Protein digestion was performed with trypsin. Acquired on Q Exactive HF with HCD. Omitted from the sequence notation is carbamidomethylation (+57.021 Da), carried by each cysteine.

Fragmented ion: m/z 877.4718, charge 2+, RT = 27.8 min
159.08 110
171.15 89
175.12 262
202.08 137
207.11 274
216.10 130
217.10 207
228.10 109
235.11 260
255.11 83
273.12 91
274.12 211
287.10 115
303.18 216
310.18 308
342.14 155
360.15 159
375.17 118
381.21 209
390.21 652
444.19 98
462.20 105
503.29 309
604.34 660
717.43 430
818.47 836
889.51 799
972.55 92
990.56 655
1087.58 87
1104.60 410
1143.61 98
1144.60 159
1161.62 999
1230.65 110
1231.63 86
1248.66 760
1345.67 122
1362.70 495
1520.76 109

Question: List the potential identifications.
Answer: FSGTNSGITATLTISGAR (confidence 99%)

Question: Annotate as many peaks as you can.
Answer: 159.08 (internal GT), 175.12 (y1), 202.08 (internal NS), 207.11 (a2), 216.10 (internal TN), 217.10 (b2-H2O), 235.11 (b2), 255.11 (internal GTN-H2O), 273.12 (internal GTN), 274.12 (b3-H2O), 303.18 (y3), 375.17 (b4-H2O), 390.21 (y4), 503.29 (y5), 604.34 (y6), 717.43 (y7), 818.47 (y8), 889.51 (y9), 972.55 (y10-H2O), 990.56 (y10)

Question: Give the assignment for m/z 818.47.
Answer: m/z 818.47, ion y8, the last 8 residues (TLTISGAR), charge 1+.